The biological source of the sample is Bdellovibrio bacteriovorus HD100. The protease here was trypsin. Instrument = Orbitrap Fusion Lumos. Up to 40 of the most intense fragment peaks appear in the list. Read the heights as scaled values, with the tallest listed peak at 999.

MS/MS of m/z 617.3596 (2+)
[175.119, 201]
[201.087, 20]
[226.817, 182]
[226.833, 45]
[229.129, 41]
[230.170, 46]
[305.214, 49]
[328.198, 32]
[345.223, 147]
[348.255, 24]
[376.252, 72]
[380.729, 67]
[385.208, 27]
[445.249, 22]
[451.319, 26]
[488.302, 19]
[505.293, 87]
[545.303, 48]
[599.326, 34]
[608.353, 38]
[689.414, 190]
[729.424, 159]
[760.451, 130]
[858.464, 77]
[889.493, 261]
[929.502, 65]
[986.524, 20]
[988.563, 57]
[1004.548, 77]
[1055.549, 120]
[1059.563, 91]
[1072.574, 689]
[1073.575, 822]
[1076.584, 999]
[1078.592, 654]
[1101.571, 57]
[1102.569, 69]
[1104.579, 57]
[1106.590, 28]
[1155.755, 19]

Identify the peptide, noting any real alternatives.
[+304.2071]-AELAAEVAR
Posterior probability: 99%

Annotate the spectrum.
175.119	y1
345.223	y3
545.303	y5
729.424	y7
858.464	y8
376.252	b1
505.293	b2
689.414	b4
760.451	b5
889.493	b6
988.563	b7
229.129	y2-NH3
328.198	y3-NH3
348.255	a1
608.353	p-H2O^2
385.208	internal ELAA
305.214	intact tag

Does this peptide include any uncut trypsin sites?
Count: 0.